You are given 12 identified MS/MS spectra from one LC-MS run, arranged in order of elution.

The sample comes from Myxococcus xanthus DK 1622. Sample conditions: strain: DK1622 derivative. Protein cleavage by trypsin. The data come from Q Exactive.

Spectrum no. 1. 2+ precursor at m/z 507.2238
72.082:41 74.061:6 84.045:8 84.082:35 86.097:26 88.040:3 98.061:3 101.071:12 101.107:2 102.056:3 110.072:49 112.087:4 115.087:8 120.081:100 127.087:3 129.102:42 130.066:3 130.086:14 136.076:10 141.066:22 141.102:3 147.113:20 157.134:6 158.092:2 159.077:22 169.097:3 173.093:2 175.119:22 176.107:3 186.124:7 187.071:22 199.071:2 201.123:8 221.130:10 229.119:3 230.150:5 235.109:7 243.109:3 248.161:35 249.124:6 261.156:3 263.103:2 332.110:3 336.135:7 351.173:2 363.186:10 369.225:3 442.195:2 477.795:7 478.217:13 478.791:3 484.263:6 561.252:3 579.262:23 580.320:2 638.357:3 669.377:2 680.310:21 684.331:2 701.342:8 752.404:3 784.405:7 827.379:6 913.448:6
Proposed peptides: {"ADFTTN[+0.9840]DTK": "99%"}
Elemental formula: C42H64N10O19
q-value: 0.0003
Labelled peaks: imm T at 74.061; imm K-NH3 at 84.082; imm D at 88.040; imm K at 101.107; imm F at 120.081; y1-H2O at 129.102; y1-NH3 at 130.086; y1 at 147.113; a2 at 159.077; b2 at 187.071; int(FT-CO) at 221.130; y2-H2O at 230.150; int(DF-CO) at 235.109; y2 at 248.161; int(FT) at 249.124; int(DF) at 263.103; int(TN[+0.9840]D) at 332.110; y3 at 363.186; y4 at 478.217; y5-H2O at 561.252; y5 at 579.262; y6 at 680.310; y7 at 827.379

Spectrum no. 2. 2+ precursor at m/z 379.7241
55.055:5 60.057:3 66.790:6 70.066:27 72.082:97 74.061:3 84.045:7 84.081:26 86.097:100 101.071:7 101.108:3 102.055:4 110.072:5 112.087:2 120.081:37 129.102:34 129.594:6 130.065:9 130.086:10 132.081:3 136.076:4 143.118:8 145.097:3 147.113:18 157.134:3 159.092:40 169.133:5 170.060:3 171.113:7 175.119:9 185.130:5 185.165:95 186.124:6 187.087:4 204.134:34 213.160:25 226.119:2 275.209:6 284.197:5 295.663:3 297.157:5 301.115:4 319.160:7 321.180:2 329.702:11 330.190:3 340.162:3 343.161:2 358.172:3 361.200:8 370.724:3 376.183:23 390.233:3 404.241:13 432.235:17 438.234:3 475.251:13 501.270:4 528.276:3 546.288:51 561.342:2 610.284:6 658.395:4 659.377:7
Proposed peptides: {"VIAVGN[+0.9840]GK": "99%"}
Elemental formula: C33H59N9O11
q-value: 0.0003
Labelled peaks: imm V at 72.082; imm K-NH3 at 84.081; imm L/I at 86.097; imm K at 101.108; y1-H2O at 129.102; y1-NH3 at 130.086; int(AV-CO) at 143.118; y1 at 147.113; int(IA-CO) at 157.134; int(AV) at 171.113; int(IA) at 185.130; a2 at 185.165; y2-H2O at 186.124; y2 at 204.134; b2 at 213.160; b3 at 284.197; y3 at 319.160; y7++ at 330.190; int(AVGN[+0.9840]) at 343.161; y4-H2O at 358.172; y4 at 376.183; y5 at 475.251; y6 at 546.288; y7 at 659.377

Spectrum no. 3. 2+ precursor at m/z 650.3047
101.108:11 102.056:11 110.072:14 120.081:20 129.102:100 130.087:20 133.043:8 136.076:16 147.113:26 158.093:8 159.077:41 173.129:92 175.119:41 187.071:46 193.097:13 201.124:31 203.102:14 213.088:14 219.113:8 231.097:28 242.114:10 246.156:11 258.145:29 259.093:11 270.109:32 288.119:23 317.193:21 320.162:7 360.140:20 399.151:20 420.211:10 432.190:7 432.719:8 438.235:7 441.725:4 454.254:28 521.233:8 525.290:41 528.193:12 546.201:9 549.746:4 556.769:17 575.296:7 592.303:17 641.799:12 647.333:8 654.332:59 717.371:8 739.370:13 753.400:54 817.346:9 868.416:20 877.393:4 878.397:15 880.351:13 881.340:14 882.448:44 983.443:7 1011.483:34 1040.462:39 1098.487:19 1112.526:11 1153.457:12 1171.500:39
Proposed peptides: {"DATEEVEAHAAR with an M+1 precursor": "99%"}
Elemental formula: C52H83N17O22
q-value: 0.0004
Labelled peaks: imm E at 102.056; imm H at 110.072; y1-NH3 at 158.093; a2 at 159.077; y1 at 175.119; b2 at 187.071; int(TE-CO) at 203.102; int(TE-H2O) at 213.088; int(TE) at 231.097; y2 at 246.156; int(EE) at 259.093; b3-H2O at 270.109; b3 at 288.119; y3 at 317.193; int(TEE) at 360.140; b4-H2O at 399.151; y8-H2O++ at 432.719; y8++ at 441.725; y4 at 454.254; y5 at 525.290; b5-H2O at 528.193; b5 at 546.201; y10++ at 556.769; y6 at 654.332; y7 at 753.400; y8 at 882.448; y9 at 1011.483; y10 at 1112.526

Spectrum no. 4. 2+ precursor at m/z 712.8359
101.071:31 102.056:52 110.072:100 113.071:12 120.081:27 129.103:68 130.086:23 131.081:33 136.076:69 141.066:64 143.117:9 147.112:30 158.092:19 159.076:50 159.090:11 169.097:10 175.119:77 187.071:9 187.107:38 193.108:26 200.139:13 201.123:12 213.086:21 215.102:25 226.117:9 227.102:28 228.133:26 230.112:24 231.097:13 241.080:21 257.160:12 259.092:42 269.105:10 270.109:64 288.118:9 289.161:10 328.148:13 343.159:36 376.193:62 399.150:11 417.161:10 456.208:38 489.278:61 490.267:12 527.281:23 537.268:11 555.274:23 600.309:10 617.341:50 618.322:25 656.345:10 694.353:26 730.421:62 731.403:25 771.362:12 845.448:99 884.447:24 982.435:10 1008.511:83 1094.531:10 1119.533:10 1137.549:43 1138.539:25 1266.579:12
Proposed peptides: {"GTEEYN[+0.9840]LQLSNR": "95%"}
Elemental formula: C59H93N17O24
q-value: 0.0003
Labelled peaks: imm Q at 101.071; imm E at 102.056; a2 at 131.081; imm Y at 136.076; b2-H2O at 141.066; y1-NH3 at 158.092; b2 at 159.076; y1 at 175.119; int(LS) at 201.123; int(TE-H2O) at 213.086; int(TE) at 231.097; int(EE-H2O) at 241.080; int(EE) at 259.092; b3-H2O at 270.109; b3 at 288.118; y2 at 289.161; y3 at 376.193; b4-H2O at 399.150; b4 at 417.161; y4 at 489.278; y5-NH3 at 600.309; y5 at 617.341; y6 at 730.421; y7 at 845.448; y8 at 1008.511; y9-H2O at 1119.533; y9 at 1137.549; y10 at 1266.579

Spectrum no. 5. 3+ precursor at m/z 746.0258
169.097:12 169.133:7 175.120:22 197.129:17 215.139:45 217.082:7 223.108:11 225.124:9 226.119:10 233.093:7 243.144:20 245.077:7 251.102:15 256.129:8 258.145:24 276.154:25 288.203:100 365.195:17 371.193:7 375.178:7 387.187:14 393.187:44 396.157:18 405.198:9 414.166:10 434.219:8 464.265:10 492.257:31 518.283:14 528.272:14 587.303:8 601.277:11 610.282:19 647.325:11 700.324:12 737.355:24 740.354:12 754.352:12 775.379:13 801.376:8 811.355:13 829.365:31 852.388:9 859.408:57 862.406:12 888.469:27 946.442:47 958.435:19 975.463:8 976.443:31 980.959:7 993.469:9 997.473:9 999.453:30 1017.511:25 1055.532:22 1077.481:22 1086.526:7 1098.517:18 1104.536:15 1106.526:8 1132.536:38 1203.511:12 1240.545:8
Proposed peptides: {"ELGERDEFKN[+0.9840]EIQEIEEK": "99%"}
Elemental formula: C95H150N24O38
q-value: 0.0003
Labelled peaks: a2 at 215.139; b2-H2O at 225.124; y2-H2O at 258.145; y2 at 276.154; int(EIQ) at 371.193; y3-H2O at 387.187; y3 at 405.198; y4 at 518.283; b10-H2O++ at 601.277; b10++ at 610.282; y5 at 647.325; b6 at 700.324; prec-NH3+++ at 740.354; y6 at 775.379; a7 at 801.376; b7-H2O at 811.355; b7 at 829.365; y7 at 888.469; b8-H2O at 958.435; b8 at 976.443; b16++ at 980.959; y16++ at 997.473; y8 at 1017.511; b9-H2O at 1086.526; b9 at 1104.536; y9 at 1132.536

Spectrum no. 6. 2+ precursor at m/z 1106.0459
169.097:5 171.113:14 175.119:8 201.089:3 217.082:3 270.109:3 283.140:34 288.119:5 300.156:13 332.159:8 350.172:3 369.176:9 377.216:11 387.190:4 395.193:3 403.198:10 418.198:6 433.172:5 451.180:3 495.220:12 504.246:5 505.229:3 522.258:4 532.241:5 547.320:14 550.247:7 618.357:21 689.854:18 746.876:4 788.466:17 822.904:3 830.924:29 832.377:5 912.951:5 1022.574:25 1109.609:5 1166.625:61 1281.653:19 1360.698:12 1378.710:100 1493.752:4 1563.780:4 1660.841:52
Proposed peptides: {"VAESYPANPN[+0.9840]GSPHGIAGLTTR with an M+1 precursor": "90%"}
Elemental formula: C95H148N28O33
Labelled peaks: int(PA) at 169.097; b2 at 171.113; y1 at 175.119; int(ES) at 217.082; int(PN[+0.9840]G) at 270.109; int(PAN) at 283.140; int(AES) at 288.119; b3 at 300.156; int(YPA) at 332.159; b4-H2O at 369.176; y3 at 377.216; b4 at 387.190; int(AESY) at 451.180; int(PANPN[+0.9840]) at 495.220; a5 at 522.258; b5-H2O at 532.241; y5 at 547.320; b5 at 550.247; y6 at 618.357; y14++ at 689.854; y15++ at 746.876; y8 at 788.466; y17++ at 830.924; b8 at 832.377; y10 at 1022.574; y11 at 1109.609; y12 at 1166.625; y13 at 1281.653; y14-H2O at 1360.698; y14 at 1378.710; y16 at 1563.780; y17 at 1660.841

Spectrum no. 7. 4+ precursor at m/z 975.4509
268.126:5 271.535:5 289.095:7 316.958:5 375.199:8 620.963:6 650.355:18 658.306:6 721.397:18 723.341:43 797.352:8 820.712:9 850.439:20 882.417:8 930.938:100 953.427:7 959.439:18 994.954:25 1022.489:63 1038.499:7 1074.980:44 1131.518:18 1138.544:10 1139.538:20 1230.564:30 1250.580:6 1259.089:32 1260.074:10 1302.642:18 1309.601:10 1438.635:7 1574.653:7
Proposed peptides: {"VHTQLAAEGDPC[+57.0215]TGPTLC[+57.0215]QPGLVC[+57.0215]EGRPGDGSSPYGR with an M+2 precursor": "90%"}
Elemental formula: C161H254N50O57S3
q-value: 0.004
Labelled peaks: int(C[+57.0215]Q) at 289.095; y18+++ at 620.963; b6 at 650.355; b7 at 721.397; y7 at 723.341; y15++ at 797.352; y23+++ at 820.712; b8 at 850.439; y17++ at 882.417; y18++ at 930.938; y19++ at 994.954; b10 at 1022.489; y20++ at 1074.980; y21++ at 1131.518; y23++ at 1230.564; y24-NH3++ at 1250.580; y24++ at 1259.089; y25++ at 1309.601

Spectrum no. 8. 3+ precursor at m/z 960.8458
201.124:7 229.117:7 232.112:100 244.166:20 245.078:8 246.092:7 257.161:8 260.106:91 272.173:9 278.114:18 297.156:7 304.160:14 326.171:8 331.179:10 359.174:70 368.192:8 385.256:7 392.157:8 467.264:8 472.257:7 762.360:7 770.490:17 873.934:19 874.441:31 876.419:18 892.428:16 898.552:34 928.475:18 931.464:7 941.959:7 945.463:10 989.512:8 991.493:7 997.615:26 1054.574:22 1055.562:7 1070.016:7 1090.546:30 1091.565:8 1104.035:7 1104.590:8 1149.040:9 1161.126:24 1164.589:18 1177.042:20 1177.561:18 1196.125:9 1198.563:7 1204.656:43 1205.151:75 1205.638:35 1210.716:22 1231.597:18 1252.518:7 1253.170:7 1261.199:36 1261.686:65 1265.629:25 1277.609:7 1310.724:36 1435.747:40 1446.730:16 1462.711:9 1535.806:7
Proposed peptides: {"C[+57.0215]VVISNVTGRPYAHDNVVQGLALQLR with an M+1 precursor": "90%"}
Elemental formula: C125H207N39O37S
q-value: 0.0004
Labelled peaks: int(IS) at 201.124; a2 at 232.112; b2 at 260.106; a3 at 331.179; b3 at 359.174; b4 at 472.257; y7 at 770.490; b16++ at 892.428; y8 at 898.552; b17++ at 941.959; b18++ at 991.493; y9 at 997.615; y19++ at 1054.574; y21++ at 1161.126; y22-NH3++ at 1196.125; y22++ at 1204.656; y22++ iso1 at 1205.151; y11 at 1210.716; y23++ at 1261.199; y24++ at 1310.724

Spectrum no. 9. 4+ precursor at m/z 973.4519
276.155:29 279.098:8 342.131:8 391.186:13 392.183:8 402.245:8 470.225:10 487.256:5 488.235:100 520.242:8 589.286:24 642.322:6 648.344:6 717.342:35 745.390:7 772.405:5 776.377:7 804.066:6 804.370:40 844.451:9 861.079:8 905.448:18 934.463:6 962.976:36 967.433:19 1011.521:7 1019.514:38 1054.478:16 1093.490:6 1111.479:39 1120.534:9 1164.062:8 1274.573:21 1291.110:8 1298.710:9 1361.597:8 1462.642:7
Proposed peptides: {"YDLQKPVKPWAYFC[+57.0215]QISDSTTSYGSYSGATPN[+0.9840]EK with an M+1 precursor": "90%"}
Elemental formula: C175H253N41O58S
Labelled peaks: y2 at 276.155; b2 at 279.098; int(PN[+0.9840]E) at 342.131; y3 at 391.186; b3 at 392.183; y4-H2O at 470.225; y4 at 488.235; b4 at 520.242; y5 at 589.286; b15+++ at 642.322; b5 at 648.344; y7 at 717.342; b6 at 745.390; b19+++ at 776.377; y8 at 804.370; b7 at 844.451; b15++ at 962.976; y9 at 967.433; b16++ at 1019.514; y10 at 1054.478; y11-H2O at 1093.490; y11 at 1111.479; b18++ at 1120.534; b19++ at 1164.062; y12 at 1274.573; y13 at 1361.597; y14 at 1462.642

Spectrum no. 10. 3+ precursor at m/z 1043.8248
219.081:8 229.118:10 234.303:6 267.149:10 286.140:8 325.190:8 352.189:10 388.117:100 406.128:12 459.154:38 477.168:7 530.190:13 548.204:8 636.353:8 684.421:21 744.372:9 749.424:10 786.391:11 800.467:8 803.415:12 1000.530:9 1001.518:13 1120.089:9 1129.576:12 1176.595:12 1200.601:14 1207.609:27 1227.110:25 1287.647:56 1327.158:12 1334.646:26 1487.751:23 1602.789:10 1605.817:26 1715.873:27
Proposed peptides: {"EEM[+15.9949]AAQTGGFDFILDTVSAQHDINAYLR with an M+1 precursor": "85%", "EEM[+15.9949]AAQ[+0.9840]TGGFDFILDTVSAQHDINAYLR": "10%"}
A deamidated peptide is hard to tell from a heavier isotope of the unmodified one.
Elemental formula: C136H206N36O47S
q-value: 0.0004
Labelled peaks, assuming the first: int(M[+15.9949]A) at 219.081; int(LD) at 229.118; b3-H2O at 388.117; b3 at 406.128; b4-H2O at 459.154; b4 at 477.168; b5-H2O at 530.190; b5 at 548.204; y5 at 636.353; y6 at 749.424; y8 at 1001.518; y9 at 1129.576; y21++ at 1176.595; y10 at 1200.601; y22++ at 1227.110; y11 at 1287.647; y13 at 1487.751; y14 at 1602.789; y15 at 1715.873

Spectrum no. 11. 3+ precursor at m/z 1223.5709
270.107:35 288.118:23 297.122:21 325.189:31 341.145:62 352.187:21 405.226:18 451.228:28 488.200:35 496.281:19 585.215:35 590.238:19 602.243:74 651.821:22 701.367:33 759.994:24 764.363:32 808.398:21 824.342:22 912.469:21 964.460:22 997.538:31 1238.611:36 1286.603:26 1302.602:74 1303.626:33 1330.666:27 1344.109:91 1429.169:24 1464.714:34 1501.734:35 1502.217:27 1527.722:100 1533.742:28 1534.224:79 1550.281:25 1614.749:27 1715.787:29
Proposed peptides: {"ADTAENPLGLN[+0.9840]GFEFVEFTSPQPEVM[+15.9949]EHLFER with an M+1 precursor": "85%"}
Elemental formula: C164H239N39O55S
Labelled peaks: b3-H2O at 270.107; b3 at 288.118; b4-H2O at 341.145; y3 at 451.228; b5 at 488.200; b6-NH3 at 585.215; b6 at 602.243; y10++ at 651.821; y5 at 701.367; y12++ at 764.363; b10-H2O at 964.460; y10-CH4SO at 1238.611; y10 at 1302.602; y26-CH4SO++ at 1501.734; y12 at 1527.722; y26++ at 1533.742; y13 at 1614.749; y14 at 1715.787

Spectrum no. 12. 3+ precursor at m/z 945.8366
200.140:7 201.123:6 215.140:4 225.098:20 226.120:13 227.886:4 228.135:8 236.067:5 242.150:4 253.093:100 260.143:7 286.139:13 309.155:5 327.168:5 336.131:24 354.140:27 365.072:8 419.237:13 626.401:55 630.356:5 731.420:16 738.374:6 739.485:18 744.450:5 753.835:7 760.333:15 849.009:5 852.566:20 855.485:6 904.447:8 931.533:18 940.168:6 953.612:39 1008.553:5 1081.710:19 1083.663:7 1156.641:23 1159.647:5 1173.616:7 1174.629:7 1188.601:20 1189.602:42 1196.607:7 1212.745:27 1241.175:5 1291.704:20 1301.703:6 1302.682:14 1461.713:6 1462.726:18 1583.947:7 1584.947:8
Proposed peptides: {"DHTYSGVNTYLGNTVMKTLLPLLQR with an M+1 precursor": "99%"}
Elemental formula: C126H204N34O38S
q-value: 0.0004
Labelled peaks: int(TV) at 201.123; int(TL) at 215.140; a2 at 225.098; int(LQ) at 242.150; b2 at 253.093; int(MK) at 260.143; b3-H2O at 336.131; b3 at 354.140; y5 at 626.401; y6 at 739.485; b14-NH3++ at 753.835; b7 at 760.333; y15++ at 849.009; y7 at 852.566; y8 at 953.612; y9 at 1081.710; y21++ at 1159.647; y10 at 1212.745; y22++ at 1241.175; y23++ at 1291.704; y14 at 1583.947; y14 iso1 at 1584.947